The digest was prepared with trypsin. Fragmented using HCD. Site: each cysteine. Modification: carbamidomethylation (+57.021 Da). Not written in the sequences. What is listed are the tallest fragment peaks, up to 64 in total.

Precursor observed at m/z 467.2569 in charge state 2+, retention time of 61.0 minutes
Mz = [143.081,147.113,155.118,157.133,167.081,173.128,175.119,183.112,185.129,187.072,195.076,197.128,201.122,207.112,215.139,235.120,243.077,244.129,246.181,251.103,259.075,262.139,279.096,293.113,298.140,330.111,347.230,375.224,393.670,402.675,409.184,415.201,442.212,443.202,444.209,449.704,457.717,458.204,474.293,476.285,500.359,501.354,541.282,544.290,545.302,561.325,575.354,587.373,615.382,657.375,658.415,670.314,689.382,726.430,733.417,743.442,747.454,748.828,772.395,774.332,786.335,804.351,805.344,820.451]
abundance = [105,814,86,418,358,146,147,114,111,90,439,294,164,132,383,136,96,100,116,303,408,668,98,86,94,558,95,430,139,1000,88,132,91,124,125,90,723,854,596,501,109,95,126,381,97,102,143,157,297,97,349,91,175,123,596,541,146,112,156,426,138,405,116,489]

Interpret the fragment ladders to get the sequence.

At charge 2+, a precursor m/z of 467.2569 gives a neutral mass of 932.499 Da.

Starting from water plus a proton (19.018), the y series reads from the C-terminus:
y1 147.113: +128.095 = K
y2 262.139: +115.026 = D
y3 375.224: +113.085 = L/I
y4 474.293: +99.069 = V
y5 587.373: +113.080 = L/I
y6 658.415: +71.042 = A
The gap from the last y ion to the whole peptide (MH+) is 275.09, which corresponds to maybe M(+15.99) + Q; order not shown

The steps fix [gap 275.09]ALVLDK, where a mass stands for residues that they leave open. I and L are not distinguished.

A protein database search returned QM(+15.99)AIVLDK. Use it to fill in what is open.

275.09 Da is QM(+15.99), whose residues add up to 275.094.
Peptide mass: 932.500 Da (calculated).

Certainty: secure
Annotated peaks: 147.113: y1+; 262.139: y2+; 474.293: y4+; 330.111: b3-NH3+; 375.224: y3+; 259.075: b2-NH3+; 658.415: y6+; 587.373: y5+; 541.282: b5-H2O+; 443.202: b4-NH3+; 244.129: y2-H2O+; 442.212: b4-H2O+